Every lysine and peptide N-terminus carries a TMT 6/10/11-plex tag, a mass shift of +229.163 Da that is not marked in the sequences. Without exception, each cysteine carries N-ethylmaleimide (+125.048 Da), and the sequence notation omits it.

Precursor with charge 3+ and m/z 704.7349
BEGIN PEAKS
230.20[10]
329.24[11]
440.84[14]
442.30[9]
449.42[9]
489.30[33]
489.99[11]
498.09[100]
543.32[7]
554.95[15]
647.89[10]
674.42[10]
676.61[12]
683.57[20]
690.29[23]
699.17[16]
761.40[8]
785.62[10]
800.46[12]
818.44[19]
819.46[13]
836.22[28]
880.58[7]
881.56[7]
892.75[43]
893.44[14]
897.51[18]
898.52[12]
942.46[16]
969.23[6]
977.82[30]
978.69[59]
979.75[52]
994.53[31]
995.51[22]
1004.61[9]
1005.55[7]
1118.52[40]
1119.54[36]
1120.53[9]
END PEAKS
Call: VLTMSGWNPPPGNRK
Confidence: secure, 99%
Mods: only the fixed ones
Molecular formula: C89[13C]8H156N24[15N]2O24S
Theoretical neutral mass: 2111.1716 Da
Precursor mass error: +5.4 ppm
Share of listed intensity explained: 56%
Source protein: Clustered mitochondria protein homolog (Cluh, Q5SW19)
Position in protein: 217-231
Taxon: Mus musculus
Neutral mass: 2111.183 Da
Order not fixed by the main ion series: P11-K15
Identified fragments: 329.24 -> b1, 442.30 -> b2, 449.42 -> y6^2, 498.09 -> y7^2, 543.32 -> b3, 554.95 -> y8^2, 647.89 -> y9^2 or b10-18^2, 674.42 -> b4, 676.61 -> y10^2, 761.40 -> b5, 785.62 -> y12^2, 800.46 -> y5, 818.44 -> b6, 819.46 -> b6 iso1, 836.22 -> y13^2, 880.58 -> y6-17, 892.75 -> y14^2, 897.51 -> y6, 898.52 -> y6 iso1, 994.53 -> y7, 995.51 -> y7 iso1, 1004.61 -> b7, 1118.52 -> b8

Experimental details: The sample is from Mus musculus. The enzyme used for digestion was trypsin. For these measurements the instrument was LTQ Orbitrap Velos and fragmentation was done by CID. Fragment tolerance: 0.5 m/z.